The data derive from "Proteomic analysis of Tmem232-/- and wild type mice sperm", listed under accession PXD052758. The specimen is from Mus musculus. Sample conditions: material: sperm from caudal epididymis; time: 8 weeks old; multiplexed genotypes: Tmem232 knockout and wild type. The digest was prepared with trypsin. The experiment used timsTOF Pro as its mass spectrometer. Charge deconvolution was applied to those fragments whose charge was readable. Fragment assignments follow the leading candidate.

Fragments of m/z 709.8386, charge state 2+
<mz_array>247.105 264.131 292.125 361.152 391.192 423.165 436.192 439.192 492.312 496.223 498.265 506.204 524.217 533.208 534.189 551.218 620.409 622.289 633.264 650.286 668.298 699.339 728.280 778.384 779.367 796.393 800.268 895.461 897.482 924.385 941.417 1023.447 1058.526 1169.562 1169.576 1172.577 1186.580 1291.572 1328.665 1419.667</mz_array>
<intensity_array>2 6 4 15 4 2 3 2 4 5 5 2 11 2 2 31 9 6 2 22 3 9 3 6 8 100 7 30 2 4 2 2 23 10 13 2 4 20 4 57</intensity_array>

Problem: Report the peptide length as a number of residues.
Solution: 12 amino acid residues.

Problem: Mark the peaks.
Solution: 796.39 y7+ | 551.22 internal PNSHD | 895.46 y8+ | 1058.53 y9+ | 650.29 internal PNSHDV | 361.15 b3+ | 524.22 b4+ | 1169.56 y10-NH3+ | 699.34 y6+ | 779.37 y7-NH3+ | 778.38 y7-H2O+ | 496.22 a4+ | 498.27 y4+ | 1186.58 y10+ | 436.19 internal PNSH | 506.20 b4-H2O+ | 423.17 internal MQY | 439.19 internal SHDV

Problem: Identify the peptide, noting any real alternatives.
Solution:
- TMQYVPNSHDVK	0.99

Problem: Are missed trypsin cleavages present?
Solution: Missed sites: 0.